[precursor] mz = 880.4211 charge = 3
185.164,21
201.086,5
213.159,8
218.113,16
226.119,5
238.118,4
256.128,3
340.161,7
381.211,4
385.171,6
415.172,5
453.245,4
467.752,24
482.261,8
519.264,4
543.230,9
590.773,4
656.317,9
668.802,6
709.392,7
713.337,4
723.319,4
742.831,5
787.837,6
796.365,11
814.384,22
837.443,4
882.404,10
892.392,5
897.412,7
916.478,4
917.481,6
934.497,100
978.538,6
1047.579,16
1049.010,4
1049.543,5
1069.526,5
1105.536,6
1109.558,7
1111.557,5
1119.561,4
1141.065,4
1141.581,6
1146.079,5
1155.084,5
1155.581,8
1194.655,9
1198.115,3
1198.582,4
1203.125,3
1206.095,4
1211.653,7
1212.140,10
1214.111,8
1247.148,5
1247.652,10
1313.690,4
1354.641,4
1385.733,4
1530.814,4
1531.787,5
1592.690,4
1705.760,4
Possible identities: {"NYHQLGTPGTESC(cam)FIPQNLTSFK": "99%"}
Precursor error: -2.7 ppm
Share of listed intensity explained: 58%
Backbone bonds with an ion: 13 of 22
Species: Homo sapiens
Order not fixed by the main ion series: N1-H3, P8-T10, E11-C13, N18-L19, S21-K23
Fragment ions: [(226.119, "internal-PQ"), (238.118, "internal-GTP-H2O"), (256.128, "internal-GTP"), (340.161, "internal-PQN"), (381.211, "y3"), (385.171, "internal-PGTE"), (415.172, "b3"), (453.245, "internal-IPQN"), (467.752, "y8²⁺"), (482.261, "y4"), (543.230, "b4"), (590.773, "b11-H2O²⁺"), (656.317, "b5"), (709.392, "y6"), (713.337, "b6"), (723.319, "b13²⁺"), (787.837, "b14-H2O²⁺"), (796.365, "b7-H2O"), (814.384, "b7"), (837.443, "y7"), (916.478, "y8-H2O"), (917.481, "y8-NH3"), (934.497, "y8"), (1047.579, "y9"), (1049.010, "y19²⁺"), (1069.526, "b10"), (1194.655, "y10"), (1592.690, "b14"), (1705.760, "b15")]

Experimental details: Sample from Homo sapiens. Experimental condition: strain: K562; treatment: none (nuclear proteome); extract: nuclear extract, FASP digest; method: label-free, SAX fractionation; fraction: SAX pH 6. MS/MS fragmentation: HCD.